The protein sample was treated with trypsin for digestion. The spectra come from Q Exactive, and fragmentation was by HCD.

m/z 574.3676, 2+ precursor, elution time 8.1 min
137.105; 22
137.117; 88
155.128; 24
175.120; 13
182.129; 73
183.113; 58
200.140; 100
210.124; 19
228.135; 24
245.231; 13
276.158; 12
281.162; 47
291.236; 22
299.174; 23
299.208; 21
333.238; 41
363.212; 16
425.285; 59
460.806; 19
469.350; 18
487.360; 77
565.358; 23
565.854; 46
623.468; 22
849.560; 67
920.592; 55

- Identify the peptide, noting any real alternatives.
  QVAPEK(+8.01)PVK(+8.01)K(+8.01) - 99%

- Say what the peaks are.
  y1-H2O = 137.117, y1 = 155.128, a2 = 200.140, b2-H2O = 210.124, b2 = 228.135, b3-H2O = 281.162, y2 = 291.236, b3 = 299.174, internal-K(+8.01)PV = 333.238, internal-PEK(+8.01) = 363.212, y7^2 = 425.285, y8^2 = 460.806, y4-H2O = 469.350, y4 = 487.360, p-H2O^2 = 565.358, p-NH3^2 = 565.854, y5 = 623.468, y7 = 849.560, y8 = 920.592

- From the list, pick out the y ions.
  y1, y2, y4, y5, y7 and y8.